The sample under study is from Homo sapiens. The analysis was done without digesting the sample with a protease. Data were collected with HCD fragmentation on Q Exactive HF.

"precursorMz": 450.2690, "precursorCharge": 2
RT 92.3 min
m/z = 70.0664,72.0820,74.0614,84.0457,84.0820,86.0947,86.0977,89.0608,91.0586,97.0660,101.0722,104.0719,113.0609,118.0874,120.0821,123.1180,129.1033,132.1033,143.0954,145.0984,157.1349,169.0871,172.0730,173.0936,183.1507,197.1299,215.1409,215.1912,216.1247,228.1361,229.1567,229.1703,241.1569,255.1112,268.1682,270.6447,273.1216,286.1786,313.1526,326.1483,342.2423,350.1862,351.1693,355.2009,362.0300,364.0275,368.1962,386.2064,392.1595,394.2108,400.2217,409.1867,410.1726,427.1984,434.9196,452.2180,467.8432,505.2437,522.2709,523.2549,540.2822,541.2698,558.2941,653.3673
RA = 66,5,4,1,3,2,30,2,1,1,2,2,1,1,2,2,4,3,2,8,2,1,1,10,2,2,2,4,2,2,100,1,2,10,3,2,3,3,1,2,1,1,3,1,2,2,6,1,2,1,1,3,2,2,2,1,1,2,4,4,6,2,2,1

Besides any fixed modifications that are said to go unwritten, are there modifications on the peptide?
The answer is no.

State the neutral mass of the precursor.
Subtract 1.00728 from the m/z and multiply the result by 2: 898.523 Da.

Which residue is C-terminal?
Residue: leucine or isoleucine (L/I).

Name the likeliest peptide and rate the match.
* TAINGTLPL (almost certain, 99%)

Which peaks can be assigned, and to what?
132.10 -> y(1)+, 229.16 -> y(2)+, 342.24 -> y(3)+, 173.09 -> b(2)+, 286.18 -> b(3)+, 400.22 -> b(4)+, 558.29 -> b(6)+, 268.17 -> b(3)-H2O+, 540.28 -> b(6)-H2O+, 541.27 -> b(6)-NH3+, 653.37 -> b(7)-H2O+, 74.06 -> a(1)+, 145.10 -> a(2)+, 172.07 -> internal NG, 197.13 -> internal TL-H2O, 215.14 -> internal TL, 228.14 -> internal IN, 255.11 -> internal NGT-H2O, 273.12 -> internal NGT, 386.21 -> internal INGT, 70.07 -> immonium P, 86.10 -> immonium L/I

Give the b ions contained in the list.
b2, b3, b4 and b6.